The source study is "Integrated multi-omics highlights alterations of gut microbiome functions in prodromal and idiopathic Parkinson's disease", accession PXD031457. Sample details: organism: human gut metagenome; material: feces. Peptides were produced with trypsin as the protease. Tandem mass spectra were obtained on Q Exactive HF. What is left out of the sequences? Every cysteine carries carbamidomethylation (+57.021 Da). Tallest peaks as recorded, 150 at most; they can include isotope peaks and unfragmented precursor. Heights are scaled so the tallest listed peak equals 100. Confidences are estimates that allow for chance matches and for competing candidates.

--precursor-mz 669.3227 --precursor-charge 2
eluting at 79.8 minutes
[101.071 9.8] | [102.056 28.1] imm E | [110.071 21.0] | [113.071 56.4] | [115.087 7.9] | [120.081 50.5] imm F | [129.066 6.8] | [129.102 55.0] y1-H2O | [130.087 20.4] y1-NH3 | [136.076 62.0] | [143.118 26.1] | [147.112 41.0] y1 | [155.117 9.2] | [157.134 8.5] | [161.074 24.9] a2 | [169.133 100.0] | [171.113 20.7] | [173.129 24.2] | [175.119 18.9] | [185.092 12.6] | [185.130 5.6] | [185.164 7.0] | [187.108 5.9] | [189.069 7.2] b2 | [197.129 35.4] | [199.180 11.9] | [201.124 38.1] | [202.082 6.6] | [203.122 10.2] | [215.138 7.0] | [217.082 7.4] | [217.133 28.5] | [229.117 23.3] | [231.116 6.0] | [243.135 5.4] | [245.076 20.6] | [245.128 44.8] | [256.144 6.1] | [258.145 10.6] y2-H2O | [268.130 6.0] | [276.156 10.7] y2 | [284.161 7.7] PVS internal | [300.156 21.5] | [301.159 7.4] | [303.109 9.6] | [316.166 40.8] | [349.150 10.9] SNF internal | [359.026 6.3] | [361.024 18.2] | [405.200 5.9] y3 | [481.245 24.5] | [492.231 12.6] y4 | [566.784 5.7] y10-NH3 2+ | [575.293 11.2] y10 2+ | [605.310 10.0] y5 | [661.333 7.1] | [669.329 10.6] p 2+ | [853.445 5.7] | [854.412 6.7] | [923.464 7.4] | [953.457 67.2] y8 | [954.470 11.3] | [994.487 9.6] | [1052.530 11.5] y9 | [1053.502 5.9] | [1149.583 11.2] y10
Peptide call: GMPVSNFLSEEK [99%]
Share of listed intensity explained: 33%
Backbone bonds with an ion: 8 of 11
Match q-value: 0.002
Neutral mass: 1336.631 Da